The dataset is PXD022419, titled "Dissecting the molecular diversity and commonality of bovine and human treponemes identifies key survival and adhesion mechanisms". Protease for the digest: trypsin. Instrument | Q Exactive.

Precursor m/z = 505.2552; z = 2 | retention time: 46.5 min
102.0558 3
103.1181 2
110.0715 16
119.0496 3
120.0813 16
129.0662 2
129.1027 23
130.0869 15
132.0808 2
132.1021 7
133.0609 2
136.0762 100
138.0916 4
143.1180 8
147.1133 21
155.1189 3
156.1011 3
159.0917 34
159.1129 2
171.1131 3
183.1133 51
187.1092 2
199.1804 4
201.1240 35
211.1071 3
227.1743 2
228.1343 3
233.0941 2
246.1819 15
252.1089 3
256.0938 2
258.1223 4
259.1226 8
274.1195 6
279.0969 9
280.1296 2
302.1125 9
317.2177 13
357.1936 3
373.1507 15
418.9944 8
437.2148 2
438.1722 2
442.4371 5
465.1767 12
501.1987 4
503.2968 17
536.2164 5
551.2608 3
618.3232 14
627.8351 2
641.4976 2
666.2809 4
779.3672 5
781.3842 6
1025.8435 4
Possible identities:
  EVYDWAVK | 0.99
Mods: none; Molecular formula: C48H68N10O14; Precursor mass error: +4.2 ppm; Bond coverage: 6 of 7; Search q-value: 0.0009; Neutral mass: 1008.496 Da
Fragment assignments:
102.0558 3 a(1)
103.1181 2 none
110.0715 16 none
119.0496 3 none
120.0813 16 none
129.0662 2 none
129.1027 23 y(1)-H2O
130.0869 15 y(1)-NH3
132.0808 2 none
132.1021 7 none
133.0609 2 none
136.0762 100 Y immonium
138.0916 4 none
143.1180 8 internal AV-CO
147.1133 21 y(1)
155.1189 3 none
156.1011 3 none
159.0917 34 W immonium
159.1129 2 none
171.1131 3 internal AV
183.1133 51 none
187.1092 2 none
199.1804 4 none
201.1240 35 a(2)
211.1071 3 b(2)-H2O
227.1743 2 none
228.1343 3 none
233.0941 2 none
246.1819 15 y(2)
252.1089 3 none
256.0938 2 none
258.1223 4 internal WA
259.1226 8 none
274.1195 6 internal DW-CO
279.0969 9 internal YD
280.1296 2 none
302.1125 9 internal DW
317.2177 13 y(3)
357.1936 3 internal WAV
373.1507 15 internal DWA
418.9944 8 none
437.2148 2 none
438.1722 2 none
442.4371 5 none
465.1767 12 internal YDW
501.1987 4 none
503.2968 17 y(4)
536.2164 5 internal YDWA
551.2608 3 none
618.3232 14 y(5)
627.8351 2 none
641.4976 2 none
666.2809 4 none
779.3672 5 none
781.3842 6 y(6)
1025.8435 4 none